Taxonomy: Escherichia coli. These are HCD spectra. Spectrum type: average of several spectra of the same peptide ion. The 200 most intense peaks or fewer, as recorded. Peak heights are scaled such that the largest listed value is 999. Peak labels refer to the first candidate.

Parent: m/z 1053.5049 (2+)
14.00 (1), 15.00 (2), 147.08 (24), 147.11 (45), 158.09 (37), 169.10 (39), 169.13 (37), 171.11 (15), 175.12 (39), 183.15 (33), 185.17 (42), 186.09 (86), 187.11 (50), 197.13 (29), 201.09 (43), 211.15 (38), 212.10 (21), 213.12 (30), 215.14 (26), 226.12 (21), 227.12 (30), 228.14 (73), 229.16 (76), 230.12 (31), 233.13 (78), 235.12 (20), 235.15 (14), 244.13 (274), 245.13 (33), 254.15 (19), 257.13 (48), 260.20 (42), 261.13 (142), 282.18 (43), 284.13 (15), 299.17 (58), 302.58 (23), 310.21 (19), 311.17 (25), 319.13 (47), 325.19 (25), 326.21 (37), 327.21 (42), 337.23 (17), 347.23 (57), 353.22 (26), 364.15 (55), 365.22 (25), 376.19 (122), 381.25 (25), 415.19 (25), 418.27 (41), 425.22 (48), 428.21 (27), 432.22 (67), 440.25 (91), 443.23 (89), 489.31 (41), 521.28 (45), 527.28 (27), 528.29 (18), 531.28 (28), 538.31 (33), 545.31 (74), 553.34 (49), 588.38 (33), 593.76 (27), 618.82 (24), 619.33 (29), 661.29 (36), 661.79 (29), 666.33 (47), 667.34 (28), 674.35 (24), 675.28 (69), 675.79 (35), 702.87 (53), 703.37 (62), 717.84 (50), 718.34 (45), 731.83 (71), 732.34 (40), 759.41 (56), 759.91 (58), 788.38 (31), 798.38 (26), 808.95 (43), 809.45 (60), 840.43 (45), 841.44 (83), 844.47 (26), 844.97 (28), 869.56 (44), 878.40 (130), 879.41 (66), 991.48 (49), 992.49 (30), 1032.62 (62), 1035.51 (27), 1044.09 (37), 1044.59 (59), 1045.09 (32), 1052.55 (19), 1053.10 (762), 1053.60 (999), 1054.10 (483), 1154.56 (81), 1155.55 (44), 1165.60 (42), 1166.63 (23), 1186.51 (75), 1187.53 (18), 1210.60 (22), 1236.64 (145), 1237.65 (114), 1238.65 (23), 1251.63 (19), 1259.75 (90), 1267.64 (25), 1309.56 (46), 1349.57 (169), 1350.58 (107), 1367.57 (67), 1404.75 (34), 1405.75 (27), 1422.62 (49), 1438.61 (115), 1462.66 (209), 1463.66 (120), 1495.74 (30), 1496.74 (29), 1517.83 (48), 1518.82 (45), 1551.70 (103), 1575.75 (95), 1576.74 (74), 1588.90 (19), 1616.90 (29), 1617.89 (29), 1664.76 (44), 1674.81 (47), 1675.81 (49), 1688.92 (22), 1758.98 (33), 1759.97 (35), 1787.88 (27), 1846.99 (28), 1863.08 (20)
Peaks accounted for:
| m/z | ion |
|---|---|
| 201.09 | b2 |
| 299.17 | int(LNA) |
| 319.13 | y3 |
| 327.21 | int(VLN) |
| 364.15 | b3 |
| 415.19 | y4-17 |
| 489.31 | int(YIIV) |
| 531.28 | y5 |
| 593.76 | b11^2 |
| 675.28 | b12^2 |
| 675.79 | b12^2 13C |
| 731.83 | b13^2 |
| 732.34 | b13^2 13C |
| 788.38 | b14^2 |
| 798.38 | b7 |
| 1186.51 | b11 |
| 1187.53 | b11 13C |
| 1349.57 | b12 |
| 1350.58 | b12 13C |
| 1462.66 | b13 |
| 1463.66 | b13 13C |
| 1575.75 | b14 |
| 1576.74 | b14 13C |
| 1674.81 | b15 |
| 1675.81 | b15 13C |
| 1787.88 | b16 |
Peptide call: AEYTPHVDTGDYIIVLNAD
Estimated probability: 99%
Alternative assignments: none close
Modified residues: none; Formula: C94H140N22O33; Monoisotopic mass: 2104.9953 Da; Matched intensity: 17%; Backbone bonds with an ion: 9 of 18; From protein: Large ribosomal subunit protein uL13 (rplM, P0AA10); Species: Escherichia coli; Residues the ladder does not order: A1-E2, T4-V7, D8-D11, N17-D19